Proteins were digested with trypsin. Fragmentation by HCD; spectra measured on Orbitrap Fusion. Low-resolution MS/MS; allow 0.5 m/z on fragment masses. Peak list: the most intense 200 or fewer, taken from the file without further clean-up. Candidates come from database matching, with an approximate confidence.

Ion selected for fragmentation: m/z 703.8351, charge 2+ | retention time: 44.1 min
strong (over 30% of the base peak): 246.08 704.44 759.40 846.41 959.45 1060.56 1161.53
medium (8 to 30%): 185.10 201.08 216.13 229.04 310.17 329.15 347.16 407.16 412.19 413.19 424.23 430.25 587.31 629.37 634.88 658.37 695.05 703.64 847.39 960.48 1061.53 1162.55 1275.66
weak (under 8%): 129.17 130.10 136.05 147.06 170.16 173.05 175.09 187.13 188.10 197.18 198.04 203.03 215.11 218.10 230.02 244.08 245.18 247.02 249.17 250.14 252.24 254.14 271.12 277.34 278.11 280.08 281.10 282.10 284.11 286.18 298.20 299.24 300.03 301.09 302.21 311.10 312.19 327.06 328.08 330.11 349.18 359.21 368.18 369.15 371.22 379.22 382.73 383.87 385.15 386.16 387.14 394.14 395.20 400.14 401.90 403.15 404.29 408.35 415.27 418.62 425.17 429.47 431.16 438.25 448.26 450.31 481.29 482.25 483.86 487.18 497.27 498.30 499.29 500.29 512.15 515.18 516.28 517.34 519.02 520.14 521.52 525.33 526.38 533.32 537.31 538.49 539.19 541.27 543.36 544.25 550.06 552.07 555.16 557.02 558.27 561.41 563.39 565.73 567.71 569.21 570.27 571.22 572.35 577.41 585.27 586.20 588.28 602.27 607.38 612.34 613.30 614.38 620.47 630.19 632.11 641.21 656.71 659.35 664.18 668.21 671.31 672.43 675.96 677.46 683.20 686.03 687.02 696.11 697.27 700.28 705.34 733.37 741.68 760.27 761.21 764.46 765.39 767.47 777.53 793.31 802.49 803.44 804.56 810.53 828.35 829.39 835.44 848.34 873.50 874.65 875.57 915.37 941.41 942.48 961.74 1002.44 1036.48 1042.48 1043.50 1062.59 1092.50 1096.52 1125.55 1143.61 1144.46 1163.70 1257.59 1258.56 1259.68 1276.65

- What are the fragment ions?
  y1 +K 147.06
y2 +Y 310.17
y3 +N 424.23
y4 +Y 587.31
y5 +A 658.37
y6 +T 759.40
y7 +S 846.41
y8 +L 959.45
y9 +T 1060.56
y10 +T 1161.53
y11 +N 1275.66
b2 +MN 246.08
b3 +T 347.16
b4 +T 448.26
y3-NH3 407.16
y10-H2O 1143.61
y11-H2O 1257.59
y11-H2O²⁺ 629.37
b2-NH3 229.04
b3-H2O 329.15
b4-H2O 430.25
a2 218.10
a5 533.32
precursor-H2O²⁺ 695.05
Y immonium 136.05
y3-NH3 iso1 408.35
y3 iso1 425.17
y4 iso1 588.28
y5 iso1 659.35
y6 iso1 760.27
y7 iso1 847.39
y8 iso1 960.48
y9 iso1 1061.53
y10-H2O iso1 1144.46
y10 iso1 1162.55
y11 iso1 1276.65

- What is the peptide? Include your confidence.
  MNTTLSTAYNYK [99%]

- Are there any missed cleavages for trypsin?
  No.